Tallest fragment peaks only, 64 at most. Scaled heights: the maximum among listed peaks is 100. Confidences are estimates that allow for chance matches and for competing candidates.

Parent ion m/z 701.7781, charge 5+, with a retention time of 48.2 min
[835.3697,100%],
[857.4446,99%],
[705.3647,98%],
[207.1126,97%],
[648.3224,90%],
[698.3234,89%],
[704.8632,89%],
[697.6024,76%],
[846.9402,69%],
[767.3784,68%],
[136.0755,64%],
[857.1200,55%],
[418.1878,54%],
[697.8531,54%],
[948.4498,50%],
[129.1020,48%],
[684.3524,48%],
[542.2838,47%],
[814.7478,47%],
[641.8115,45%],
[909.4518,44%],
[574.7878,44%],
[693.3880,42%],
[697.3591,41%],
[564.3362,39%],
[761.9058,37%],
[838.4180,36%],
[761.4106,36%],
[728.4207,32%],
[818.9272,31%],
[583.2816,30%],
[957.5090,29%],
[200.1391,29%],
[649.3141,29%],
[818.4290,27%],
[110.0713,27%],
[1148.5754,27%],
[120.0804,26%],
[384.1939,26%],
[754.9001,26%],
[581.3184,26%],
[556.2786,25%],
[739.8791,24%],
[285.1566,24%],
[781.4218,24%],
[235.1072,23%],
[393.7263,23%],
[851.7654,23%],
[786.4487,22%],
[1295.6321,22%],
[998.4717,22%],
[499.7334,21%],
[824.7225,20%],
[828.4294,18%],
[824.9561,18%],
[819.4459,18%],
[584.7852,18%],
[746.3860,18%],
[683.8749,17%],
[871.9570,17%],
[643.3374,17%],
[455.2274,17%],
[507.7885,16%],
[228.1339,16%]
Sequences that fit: {"YKDRPGIIALIGSALSSNGINIDNIAAPADHATR": "possible"}
Precursor neutral mass: 3503.854 Da
Peak annotations: immonium H (110.07); immonium Y (136.08); y7^2+ (384.19); y9^2+ (455.23); b9^2+ (507.79); b10^2+ (564.34); b14^2+ (728.42); y14^2+ (739.88); y7 (767.38); y8 (838.42); y9 (909.45); b19^2+ (957.51)

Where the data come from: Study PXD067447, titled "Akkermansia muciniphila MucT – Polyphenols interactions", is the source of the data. The sample material stems from Akkermansia muciniphila ATCC BAA-835. Proteins were subjected to digestion with trypsin. Spectra from Orbitrap Exploris 480, fragmentation method HCD.